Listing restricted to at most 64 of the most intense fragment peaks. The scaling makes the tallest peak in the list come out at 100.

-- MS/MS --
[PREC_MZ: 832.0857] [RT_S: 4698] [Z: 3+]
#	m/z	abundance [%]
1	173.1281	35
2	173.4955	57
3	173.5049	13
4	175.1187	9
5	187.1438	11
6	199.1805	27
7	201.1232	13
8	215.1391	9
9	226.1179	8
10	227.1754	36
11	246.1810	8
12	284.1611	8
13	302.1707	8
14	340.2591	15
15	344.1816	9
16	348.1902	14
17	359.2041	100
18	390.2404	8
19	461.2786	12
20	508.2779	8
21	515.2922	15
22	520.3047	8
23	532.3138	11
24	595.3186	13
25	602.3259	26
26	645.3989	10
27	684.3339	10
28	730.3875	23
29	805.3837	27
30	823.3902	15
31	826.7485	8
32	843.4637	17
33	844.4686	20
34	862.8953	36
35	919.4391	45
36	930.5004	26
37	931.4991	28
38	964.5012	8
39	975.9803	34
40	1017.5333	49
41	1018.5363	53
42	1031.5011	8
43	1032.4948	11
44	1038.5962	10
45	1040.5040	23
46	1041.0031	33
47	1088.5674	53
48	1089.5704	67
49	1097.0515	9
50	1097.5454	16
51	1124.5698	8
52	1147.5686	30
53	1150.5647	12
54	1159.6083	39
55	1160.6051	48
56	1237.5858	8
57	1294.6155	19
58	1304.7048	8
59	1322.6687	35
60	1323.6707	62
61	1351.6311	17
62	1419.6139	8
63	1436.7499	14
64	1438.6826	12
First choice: TVTLELLDNGAGADATKNDGIYSR
Reliability: firm
Explained intensity: 27%; Bond coverage: 12 of 23; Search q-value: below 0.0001; Observed mass: 2493.235 Da; Order not fixed by the main ion series: T1-V2, N9-G10, G12-D14, A15-D19, G20-S23
Assigned peaks:
919.44 → y18²⁺
862.90 → y17²⁺
173.13 → a2
975.98 → y19²⁺
1041.00 → y20²⁺ iso1
1147.57 → y22²⁺
805.38 → y16²⁺
1040.50 → y20²⁺
1097.55 → y21²⁺ iso1
201.12 → b2
595.32 → y5
1438.68 → y14
684.33 → y13²⁺
175.12 → y1
344.18 → internal TLE
1097.05 → y21²⁺
284.16 → b3-H2O
302.17 → b3
1124.57 → y10
1031.50 → y20-H2O²⁺
Probable co-eluting peptide: LLIYAASSLQSGVPSR [z=2] - b2 227.18, b3 340.26, y3 359.20, y5 515.29, y6 602.33, b6 645.40, y7 730.39, y8 843.46, y9 930.50, y10 1017.53, y11 1088.57, y12 1159.61, y13 1322.67

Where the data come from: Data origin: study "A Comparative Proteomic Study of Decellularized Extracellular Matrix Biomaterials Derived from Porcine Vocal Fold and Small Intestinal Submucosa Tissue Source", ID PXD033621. The sample is from Sus scrofa. Experimental condition: material: vocal fold; treatment: native (not decellularized). The proteins were cleaved with trypsin. Instrument used: Orbitrap Fusion.